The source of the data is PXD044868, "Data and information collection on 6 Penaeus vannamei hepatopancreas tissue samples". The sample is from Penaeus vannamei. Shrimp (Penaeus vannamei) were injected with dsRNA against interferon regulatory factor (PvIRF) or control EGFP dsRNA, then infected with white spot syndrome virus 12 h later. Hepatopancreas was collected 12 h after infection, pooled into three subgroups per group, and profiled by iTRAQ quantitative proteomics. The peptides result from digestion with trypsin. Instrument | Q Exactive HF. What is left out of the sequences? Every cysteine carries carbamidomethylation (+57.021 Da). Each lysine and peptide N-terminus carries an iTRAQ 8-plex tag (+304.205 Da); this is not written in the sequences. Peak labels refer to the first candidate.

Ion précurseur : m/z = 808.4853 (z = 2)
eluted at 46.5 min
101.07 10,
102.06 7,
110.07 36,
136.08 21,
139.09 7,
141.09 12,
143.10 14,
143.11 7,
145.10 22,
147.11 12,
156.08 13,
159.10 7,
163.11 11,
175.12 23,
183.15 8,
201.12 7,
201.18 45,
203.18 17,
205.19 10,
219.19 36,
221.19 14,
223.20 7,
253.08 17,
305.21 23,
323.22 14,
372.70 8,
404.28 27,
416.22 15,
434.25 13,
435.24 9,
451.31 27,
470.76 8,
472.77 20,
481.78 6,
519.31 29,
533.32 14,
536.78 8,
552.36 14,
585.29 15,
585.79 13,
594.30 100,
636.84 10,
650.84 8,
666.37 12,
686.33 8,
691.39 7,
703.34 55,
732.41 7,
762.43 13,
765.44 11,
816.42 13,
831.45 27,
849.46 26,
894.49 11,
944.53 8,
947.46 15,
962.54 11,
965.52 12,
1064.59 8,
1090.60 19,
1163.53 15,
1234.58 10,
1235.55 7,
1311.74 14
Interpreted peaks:
y1+ +K: 451.31
y2+ +T: 552.36
b1+ +V: 404.28
b2+ +D: 519.31
b3+ +F: 666.37
b4+ +V: 765.44
b5+ +E: 894.49
b6+ +A: 965.52
b7+ +V: 1064.59
Imm-E: 102.06
Match: VDFVEAVTK (very likely, 90%)
Modified residues: only the fixed ones | Formula: C60[13C]14H122N16[15N]2O21 | Precursor error: +7.3 ppm | Share of listed intensity explained: 15% | Measured neutral mass: 1614.956 Da | Residues the ladder does not order: none
Further peaks fit a co-eluting peptide: EVTGASIQVASEMLPNSTER [z=3] - y1+ 175.12, b2+ 533.32, b4+ 691.39, y6+ 703.34, b5+ 762.43, y7+ 816.42, b6+ 849.46, y8+ 947.46, b7+ 962.54, b8+ 1090.60, y10+ 1163.53